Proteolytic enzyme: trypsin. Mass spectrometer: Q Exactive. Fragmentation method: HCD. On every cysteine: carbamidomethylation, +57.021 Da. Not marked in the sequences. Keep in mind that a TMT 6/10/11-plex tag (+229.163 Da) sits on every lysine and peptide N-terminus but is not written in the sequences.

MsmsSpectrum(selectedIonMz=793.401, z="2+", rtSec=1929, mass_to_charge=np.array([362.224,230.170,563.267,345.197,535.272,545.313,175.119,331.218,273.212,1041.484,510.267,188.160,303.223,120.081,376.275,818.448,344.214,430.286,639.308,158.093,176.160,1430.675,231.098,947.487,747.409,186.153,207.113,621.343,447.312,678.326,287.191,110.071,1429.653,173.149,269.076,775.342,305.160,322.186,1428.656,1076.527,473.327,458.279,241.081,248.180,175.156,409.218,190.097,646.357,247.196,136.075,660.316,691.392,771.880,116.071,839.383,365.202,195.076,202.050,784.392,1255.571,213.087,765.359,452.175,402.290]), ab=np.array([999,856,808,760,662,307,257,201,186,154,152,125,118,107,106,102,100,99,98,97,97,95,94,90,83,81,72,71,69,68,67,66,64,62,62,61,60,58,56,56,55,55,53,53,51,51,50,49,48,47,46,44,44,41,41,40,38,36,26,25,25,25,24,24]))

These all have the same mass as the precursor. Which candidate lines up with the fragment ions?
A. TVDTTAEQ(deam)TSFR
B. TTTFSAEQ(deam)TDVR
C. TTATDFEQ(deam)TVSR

Which one? A, TVDTTAEQ(deam)TSFR. Matched b and y ions by option: 16 for A, 3 for B and 3 for C.

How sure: 0.99
Assigned peaks: F immonium = 120.081, y1-NH3 = 158.093, y1 = 175.119, intact tag = 230.170, a1 = 303.223, y2-NH3 = 305.160, y2 = 322.186, b1 = 331.218, a2 = 402.290, y3 = 409.218, b2 = 430.286, y4 = 510.267, b3 = 545.313, y5 = 639.308, b4 = 646.357, b5 = 747.409, prec-H2O++ = 784.392, b6 = 818.448, y7 = 839.383, b7 = 947.487, y9 = 1041.484, b8 = 1076.527, y11 = 1255.571